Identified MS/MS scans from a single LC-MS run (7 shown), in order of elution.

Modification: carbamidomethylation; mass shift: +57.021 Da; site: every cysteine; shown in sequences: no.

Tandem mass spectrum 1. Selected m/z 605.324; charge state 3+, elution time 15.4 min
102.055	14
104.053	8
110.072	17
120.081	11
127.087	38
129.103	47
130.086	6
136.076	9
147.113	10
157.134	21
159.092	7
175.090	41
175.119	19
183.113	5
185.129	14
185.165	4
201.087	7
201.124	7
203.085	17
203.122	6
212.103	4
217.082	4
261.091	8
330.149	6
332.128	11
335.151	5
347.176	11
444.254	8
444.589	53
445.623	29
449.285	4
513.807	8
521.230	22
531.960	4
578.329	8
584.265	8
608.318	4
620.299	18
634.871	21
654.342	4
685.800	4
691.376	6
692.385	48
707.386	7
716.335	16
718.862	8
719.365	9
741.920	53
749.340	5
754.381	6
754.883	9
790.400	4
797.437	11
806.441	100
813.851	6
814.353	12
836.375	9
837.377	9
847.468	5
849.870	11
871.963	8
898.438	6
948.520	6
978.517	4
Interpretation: AMEVDIEERPKELVR
ID confidence: 99%
Next best: -
Mods: none | Chemical formula: C77H132N22O26S | Precursor neutral mass: 1812.950 Da
Interpreted peaks:
102.055	14	immonium E
104.053	8	immonium M
110.072	17	n/a
120.081	11	n/a
127.087	38	n/a
129.103	47	n/a
130.086	6	n/a
136.076	9	n/a
147.113	10	n/a
157.134	21	n/a
159.092	7	n/a
175.090	41	a2
175.119	19	y1
183.113	5	n/a
185.129	14	n/a
185.165	4	n/a
201.087	7	n/a
201.124	7	n/a
203.085	17	b2
203.122	6	n/a
212.103	4	n/a
217.082	4	n/a
261.091	8	n/a
330.149	6	n/a
332.128	11	b3
335.151	5	n/a
347.176	11	n/a
444.254	8	n/a
444.589	53	n/a
445.623	29	n/a
449.285	4	y7^2
513.807	8	y8^2
521.230	22	n/a
531.960	4	n/a
578.329	8	y9^2
584.265	8	n/a
608.318	4	n/a
620.299	18	n/a
634.871	21	y10^2
654.342	4	n/a
685.800	4	n/a
691.376	6	n/a
692.385	48	y11^2
707.386	7	n/a
716.335	16	n/a
718.862	8	n/a
719.365	9	n/a
741.920	53	y12^2
749.340	5	n/a
754.381	6	n/a
754.883	9	n/a
790.400	4	n/a
797.437	11	y13-H2O^2
806.441	100	y13^2
813.851	6	n/a
814.353	12	n/a
836.375	9	n/a
837.377	9	n/a
847.468	5	n/a
849.870	11	n/a
871.963	8	y14^2
898.438	6	n/a
948.520	6	n/a
978.517	4	n/a

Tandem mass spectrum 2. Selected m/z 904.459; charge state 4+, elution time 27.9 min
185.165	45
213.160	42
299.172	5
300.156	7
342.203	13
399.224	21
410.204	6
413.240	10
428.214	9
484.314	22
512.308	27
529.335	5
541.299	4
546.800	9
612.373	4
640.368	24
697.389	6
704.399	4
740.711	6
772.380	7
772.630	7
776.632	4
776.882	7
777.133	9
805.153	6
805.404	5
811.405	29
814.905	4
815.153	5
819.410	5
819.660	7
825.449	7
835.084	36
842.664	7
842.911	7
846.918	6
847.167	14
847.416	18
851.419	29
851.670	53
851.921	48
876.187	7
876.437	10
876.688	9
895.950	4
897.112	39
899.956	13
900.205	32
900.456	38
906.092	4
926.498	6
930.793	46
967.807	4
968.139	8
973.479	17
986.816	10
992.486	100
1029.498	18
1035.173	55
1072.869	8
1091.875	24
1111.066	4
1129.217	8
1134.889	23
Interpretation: LVEGLQGQTWAPDWVEELREADRQKEQTFR
ID confidence: 90%
Next best: -
Mods: none | Chemical formula: C159H244N46O51 | Precursor neutral mass: 3613.807 Da
Interpreted peaks:
185.165	45	a2
213.160	42	b2
299.172	5	internal-GLQ
300.156	7	internal-EGL
342.203	13	b3
399.224	21	b4
410.204	6	n/a
413.240	10	n/a
428.214	9	internal-EGLQ
484.314	22	a5
512.308	27	b5
529.335	5	n/a
541.299	4	n/a
546.800	9	y8^2
612.373	4	a6
640.368	24	b6
697.389	6	b7
704.399	4	n/a
740.711	6	y17^3
772.380	7	n/a
772.630	7	n/a
776.632	4	n/a
776.882	7	n/a
777.133	9	n/a
805.153	6	n/a
805.404	5	n/a
811.405	29	y19^3
814.905	4	n/a
815.153	5	n/a
819.410	5	n/a
819.660	7	n/a
825.449	7	b8
835.084	36	y20^3
842.664	7	n/a
842.911	7	n/a
846.918	6	n/a
847.167	14	n/a
847.416	18	n/a
851.419	29	y28^4
851.670	53	y28^4 M+1
851.921	48	y28^4 M+2
876.187	7	y29^4
876.437	10	y29^4 M+1
876.688	9	y29^4 M+2
895.950	4	n/a
897.112	39	y21^3
899.956	13	precursor-H2O^4
900.205	32	precursor-NH3^4
900.456	38	precursor-NH3^4 M+1
906.092	4	n/a
926.498	6	b9
930.793	46	y22^3
967.807	4	n/a
968.139	8	n/a
973.479	17	y23^3
986.816	10	n/a
992.486	100	y24^3
1029.498	18	n/a
1035.173	55	y25^3
1072.869	8	y26^3
1091.875	24	y27^3
1111.066	4	n/a
1129.217	8	n/a
1134.889	23	y28^3

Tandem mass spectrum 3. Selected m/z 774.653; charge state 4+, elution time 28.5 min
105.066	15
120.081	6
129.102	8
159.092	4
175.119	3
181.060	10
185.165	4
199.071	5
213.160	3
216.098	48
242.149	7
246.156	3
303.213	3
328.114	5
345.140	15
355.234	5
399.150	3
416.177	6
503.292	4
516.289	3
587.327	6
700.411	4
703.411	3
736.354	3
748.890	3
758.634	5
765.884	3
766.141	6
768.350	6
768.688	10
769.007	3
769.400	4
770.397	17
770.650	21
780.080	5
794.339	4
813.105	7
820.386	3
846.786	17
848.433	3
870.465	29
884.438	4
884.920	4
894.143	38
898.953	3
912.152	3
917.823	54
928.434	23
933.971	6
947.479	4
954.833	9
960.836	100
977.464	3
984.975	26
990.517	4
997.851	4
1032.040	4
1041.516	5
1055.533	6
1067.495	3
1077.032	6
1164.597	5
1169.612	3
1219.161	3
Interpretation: SQEAAATVQLFQEEHRKAEELLAAAAQR
ID confidence: 90%
Next best: -
Mods: none | Chemical formula: C132H215N41O45 | Precursor neutral mass: 3094.583 Da
Interpreted peaks:
105.066	15	n/a
120.081	6	immonium F
129.102	8	n/a
159.092	4	n/a
175.119	3	y1
181.060	10	n/a
185.165	4	n/a
199.071	5	b2-NH3
213.160	3	n/a
216.098	48	b2
242.149	7	internal-QL
246.156	3	n/a
303.213	3	n/a
328.114	5	b3-NH3
345.140	15	b3
355.234	5	n/a
399.150	3	b4-NH3
416.177	6	b4
503.292	4	n/a
516.289	3	y5
587.327	6	y6
700.411	4	y7
703.411	3	n/a
736.354	3	n/a
748.890	3	n/a
758.634	5	n/a
765.884	3	n/a
766.141	6	n/a
768.350	6	n/a
768.688	10	n/a
769.007	3	n/a
769.400	4	n/a
770.397	17	precursor-NH3^4
770.650	21	precursor-NH3^4 M+1
780.080	5	y20^3
794.339	4	n/a
813.105	7	y21^3
820.386	3	n/a
846.786	17	y22^3
848.433	3	n/a
870.465	29	y23^3
884.438	4	n/a
884.920	4	n/a
894.143	38	y24^3
898.953	3	n/a
912.152	3	n/a
917.823	54	y25^3
928.434	23	n/a
933.971	6	n/a
947.479	4	n/a
954.833	9	n/a
960.836	100	y26^3
977.464	3	n/a
984.975	26	n/a
990.517	4	n/a
997.851	4	n/a
1032.040	4	n/a
1041.516	5	n/a
1055.533	6	n/a
1067.495	3	n/a
1077.032	6	n/a
1164.597	5	n/a
1169.612	3	y20^2
1219.161	3	y21^2

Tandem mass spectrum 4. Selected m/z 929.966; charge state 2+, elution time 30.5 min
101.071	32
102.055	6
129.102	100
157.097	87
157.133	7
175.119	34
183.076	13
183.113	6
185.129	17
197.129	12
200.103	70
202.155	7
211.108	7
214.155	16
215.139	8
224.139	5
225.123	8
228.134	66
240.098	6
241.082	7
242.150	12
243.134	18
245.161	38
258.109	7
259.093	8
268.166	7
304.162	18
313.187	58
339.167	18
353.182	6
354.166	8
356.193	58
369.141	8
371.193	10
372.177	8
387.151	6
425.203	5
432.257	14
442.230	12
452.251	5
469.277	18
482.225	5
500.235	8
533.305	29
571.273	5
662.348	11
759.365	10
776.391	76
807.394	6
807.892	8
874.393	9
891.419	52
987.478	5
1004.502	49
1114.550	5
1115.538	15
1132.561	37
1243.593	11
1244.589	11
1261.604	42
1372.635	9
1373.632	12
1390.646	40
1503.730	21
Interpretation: (carb)-IAQLEEQLDNETKER
ID confidence: 99%
Next best: -
Mods: carbamylation on the N-terminus | Chemical formula: C76H127N23O31 | Precursor neutral mass: 1857.917 Da
Interpreted peaks:
101.071	32	immonium Q
102.055	6	immonium E
129.102	100	a1
157.097	87	b1
157.133	7	n/a
175.119	34	y1
183.076	13	n/a
183.113	6	n/a
185.129	17	n/a
197.129	12	n/a
200.103	70	internal-AQ
202.155	7	n/a
211.108	7	n/a
214.155	16	internal-QL-CO
215.139	8	internal-LE-CO
224.139	5	n/a
225.123	8	internal-LE-H2O
228.134	66	b2
240.098	6	internal-EQ-H2O
241.082	7	internal-EE-H2O
242.150	12	internal-QL
243.134	18	internal-LE
245.161	38	n/a
258.109	7	internal-EQ
259.093	8	internal-EE
268.166	7	n/a
304.162	18	y2
313.187	58	internal-AQL
339.167	18	b3-NH3
353.182	6	internal-QLE-H2O
354.166	8	internal-LEE-H2O
356.193	58	b3
369.141	8	internal-EEQ-H2O
371.193	10	internal-QLE
372.177	8	internal-LEE
387.151	6	internal-EEQ
425.203	5	n/a
432.257	14	y3
442.230	12	internal-AQLE
452.251	5	b4-NH3
469.277	18	b4
482.225	5	n/a
500.235	8	internal-QLEE
533.305	29	y4
571.273	5	n/a
662.348	11	y5
759.365	10	y6-NH3
776.391	76	y6
807.394	6	y13-H2O^2
807.892	8	y13-NH3^2
874.393	9	y7-NH3
891.419	52	y7
987.478	5	y8-NH3
1004.502	49	y8
1114.550	5	y9-H2O
1115.538	15	y9-NH3
1132.561	37	y9
1243.593	11	y10-H2O
1244.589	11	y10-H2O M+1
1261.604	42	y10
1372.635	9	y11-H2O
1373.632	12	y11-NH3
1390.646	40	y11
1503.730	21	y12

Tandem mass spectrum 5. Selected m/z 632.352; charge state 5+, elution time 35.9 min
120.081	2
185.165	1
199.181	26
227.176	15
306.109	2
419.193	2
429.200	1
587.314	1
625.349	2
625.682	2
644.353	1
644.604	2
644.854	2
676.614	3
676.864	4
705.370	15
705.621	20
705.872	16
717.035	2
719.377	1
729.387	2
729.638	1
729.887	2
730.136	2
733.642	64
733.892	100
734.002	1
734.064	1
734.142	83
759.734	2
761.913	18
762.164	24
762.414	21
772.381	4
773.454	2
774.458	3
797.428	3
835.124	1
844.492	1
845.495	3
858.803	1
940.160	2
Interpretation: LLIDEAILKCDAERIKLEAERFENLR
ID confidence: 90%
Next best: -
Mods: only the fixed ones | Chemical formula: C138H233N39O43S | Precursor neutral mass: 3156.724 Da
Interpreted peaks:
120.081	2	immonium F
185.165	1	n/a
199.181	26	a2
227.176	15	b2
306.109	2	n/a
419.193	2	n/a
429.200	1	internal-IDEA
587.314	1	n/a
625.349	2	y15^3
625.682	2	y15^3 M+1
644.353	1	n/a
644.604	2	n/a
644.854	2	n/a
676.614	3	n/a
676.864	4	n/a
705.370	15	n/a
705.621	20	n/a
705.872	16	n/a
717.035	2	y17^3
719.377	1	n/a
729.387	2	n/a
729.638	1	n/a
729.887	2	n/a
730.136	2	n/a
733.642	64	n/a
733.892	100	n/a
734.002	1	n/a
734.064	1	n/a
734.142	83	n/a
759.734	2	y18^3
761.913	18	n/a
762.164	24	n/a
762.414	21	n/a
772.381	4	n/a
773.454	2	n/a
774.458	3	n/a
797.428	3	y19^3
835.124	1	y20^3
844.492	1	n/a
845.495	3	n/a
858.803	1	y21^3
940.160	2	y23^3

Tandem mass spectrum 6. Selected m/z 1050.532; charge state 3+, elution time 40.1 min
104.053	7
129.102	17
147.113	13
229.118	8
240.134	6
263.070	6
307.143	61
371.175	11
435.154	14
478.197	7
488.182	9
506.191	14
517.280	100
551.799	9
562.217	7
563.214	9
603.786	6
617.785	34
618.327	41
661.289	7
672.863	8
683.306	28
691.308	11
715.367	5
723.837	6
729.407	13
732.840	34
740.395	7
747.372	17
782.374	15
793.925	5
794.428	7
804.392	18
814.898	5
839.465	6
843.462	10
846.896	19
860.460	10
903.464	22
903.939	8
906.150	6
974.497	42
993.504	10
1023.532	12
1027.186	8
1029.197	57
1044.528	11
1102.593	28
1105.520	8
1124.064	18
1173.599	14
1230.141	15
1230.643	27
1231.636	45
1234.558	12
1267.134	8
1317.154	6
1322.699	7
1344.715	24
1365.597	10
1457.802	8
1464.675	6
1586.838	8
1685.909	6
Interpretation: ATM(ox)DAGKLVSDEMVVELIEKNLETPLCK
ID confidence: 99%
Next best: -
Mods: oxidation on M3 | Chemical formula: C134H229N33O47S3 | Precursor neutral mass: 3148.574 Da
Interpreted peaks:
104.053	7	immonium M
129.102	17	y1-H2O
147.113	13	y1
229.118	8	internal-VE
240.134	6	n/a
263.070	6	internal-M(ox)D
307.143	61	y2
371.175	11	internal-PLC
435.154	14	b4
478.197	7	a5
488.182	9	b5-H2O
506.191	14	b5
517.280	100	y4
551.799	9	y9^2
562.217	7	n/a
563.214	9	b6
603.786	6	n/a
617.785	34	b12^2
618.327	41	y5
661.289	7	n/a
672.863	8	y11^2
683.306	28	b13^2
691.308	11	b7
715.367	5	n/a
723.837	6	b14-H2O^2
729.407	13	y12^2
732.840	34	b14^2
740.395	7	b8-CH4SO
747.372	17	y6
782.374	15	b15^2
793.925	5	y13^2
794.428	7	y13^2 M+1
804.392	18	b8
814.898	5	n/a
839.465	6	b9-CH4SO
843.462	10	y14^2
846.896	19	b16^2
860.460	10	y7
903.464	22	b9
903.939	8	n/a
906.150	6	n/a
974.497	42	y8
993.504	10	n/a
1023.532	12	n/a
1027.186	8	n/a
1029.197	57	precursor-CH4SO^3
1044.528	11	precursor-H2O^3
1102.593	28	y9
1105.520	8	b11
1124.064	18	y19^2
1173.599	14	y20^2
1230.141	15	y21^2
1230.643	27	y21^2 M+1
1231.636	45	y10
1234.558	12	b12
1267.134	8	n/a
1317.154	6	b24^2
1322.699	7	y23^2
1344.715	24	y11
1365.597	10	b13
1457.802	8	y12
1464.675	6	b14
1586.838	8	y13
1685.909	6	y14

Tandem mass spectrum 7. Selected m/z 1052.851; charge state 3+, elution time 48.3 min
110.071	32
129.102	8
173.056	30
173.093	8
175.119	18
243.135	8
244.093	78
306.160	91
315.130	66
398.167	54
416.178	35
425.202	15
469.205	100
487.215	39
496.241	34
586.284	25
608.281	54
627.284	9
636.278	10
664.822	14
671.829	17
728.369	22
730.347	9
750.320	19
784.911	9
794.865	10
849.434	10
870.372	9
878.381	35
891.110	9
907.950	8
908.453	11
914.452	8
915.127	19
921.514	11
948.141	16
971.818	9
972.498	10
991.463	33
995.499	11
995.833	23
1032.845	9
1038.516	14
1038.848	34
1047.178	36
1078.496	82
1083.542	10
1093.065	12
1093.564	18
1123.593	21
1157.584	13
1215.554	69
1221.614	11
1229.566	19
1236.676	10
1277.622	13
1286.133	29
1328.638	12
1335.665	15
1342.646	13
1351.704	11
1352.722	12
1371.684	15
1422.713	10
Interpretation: (carb)-EAATAVEQEKEILLEMIHSIQNSQDMR
ID confidence: 99%
Next best: -
Mods: carbamylation on the N-terminus | Chemical formula: C131H218N38O48S2 | Precursor neutral mass: 3155.531 Da
Interpreted peaks:
110.071	32	immonium H
129.102	8	n/a
173.056	30	b1
173.093	8	internal-AT
175.119	18	y1
243.135	8	internal-EI
244.093	78	b2
306.160	91	y2
315.130	66	b3
398.167	54	b4-H2O
416.178	35	b4
425.202	15	n/a
469.205	100	b5-H2O
487.215	39	b5
496.241	34	n/a
586.284	25	b6
608.281	54	y10^2
627.284	9	n/a
636.278	10	y5
664.822	14	y11^2
671.829	17	b12^2
728.369	22	b13^2
730.347	9	y12^2
750.320	19	y6
784.911	9	b14^2
794.865	10	y13^2
849.434	10	b15^2
870.372	9	n/a
878.381	35	y7
891.110	9	n/a
907.950	8	y15^2
908.453	11	y15^2 M+1
914.452	8	n/a
915.127	19	n/a
921.514	11	n/a
948.141	16	y24^3
971.818	9	y25^3
972.498	10	n/a
991.463	33	y8
995.499	11	y26^3
995.833	23	y26^3 M+1
1032.845	9	n/a
1038.516	14	n/a
1038.848	34	n/a
1047.178	36	precursor-NH3^3
1078.496	82	y9
1083.542	10	b19^2
1093.065	12	y18^2
1093.564	18	y18^2 M+1
1123.593	21	n/a
1157.584	13	y19^2
1215.554	69	y10
1221.614	11	y20^2
1229.566	19	b11
1236.676	10	n/a
1277.622	13	y21-NH3^2
1286.133	29	y21^2
1328.638	12	y11
1335.665	15	y22^2
1342.646	13	b12
1351.704	11	n/a
1352.722	12	n/a
1371.684	15	n/a
1422.713	10	n/a

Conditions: The sample was obtained from Homo sapiens. Sample conditions: clinical group: histologically normal; time: fetal; material: ovary; extract: basic reversed-phase peptide fractionation; method: basic reversed-phase fractionation, LTQ Orbitrap Velos; fraction: 16. Proteins were proteolysed with trypsin. Fragmentation was done with HCD.